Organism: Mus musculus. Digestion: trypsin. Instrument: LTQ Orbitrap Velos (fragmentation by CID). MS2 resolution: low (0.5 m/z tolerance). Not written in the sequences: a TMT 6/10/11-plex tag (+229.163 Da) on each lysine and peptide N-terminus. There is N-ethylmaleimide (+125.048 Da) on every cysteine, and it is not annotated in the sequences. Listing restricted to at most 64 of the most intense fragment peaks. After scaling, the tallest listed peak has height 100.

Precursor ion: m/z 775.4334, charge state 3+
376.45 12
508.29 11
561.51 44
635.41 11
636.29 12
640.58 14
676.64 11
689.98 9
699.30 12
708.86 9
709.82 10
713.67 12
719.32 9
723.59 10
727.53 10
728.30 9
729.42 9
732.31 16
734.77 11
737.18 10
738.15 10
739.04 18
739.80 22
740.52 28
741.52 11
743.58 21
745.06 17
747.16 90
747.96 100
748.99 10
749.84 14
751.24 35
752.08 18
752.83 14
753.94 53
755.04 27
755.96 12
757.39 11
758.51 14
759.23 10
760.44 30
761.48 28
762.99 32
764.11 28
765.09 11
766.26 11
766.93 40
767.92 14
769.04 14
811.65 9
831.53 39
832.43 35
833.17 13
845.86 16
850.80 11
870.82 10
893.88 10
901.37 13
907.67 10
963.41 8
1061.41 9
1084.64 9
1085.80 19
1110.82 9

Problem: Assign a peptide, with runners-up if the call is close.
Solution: FRTTTGLDSAVDPVQMK
Conf.: probable, 95%

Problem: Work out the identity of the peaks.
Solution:
- y1, 376.45
- b8^2, 561.51
- y3, 635.41
- b10^2, 640.58
- b11^2, 689.98
- y12^2, 745.06
- b12^2, 747.16
- y5, 831.53
- y14^2 or b14^2, 845.86

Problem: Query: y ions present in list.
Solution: y1, y3, y5 and y12.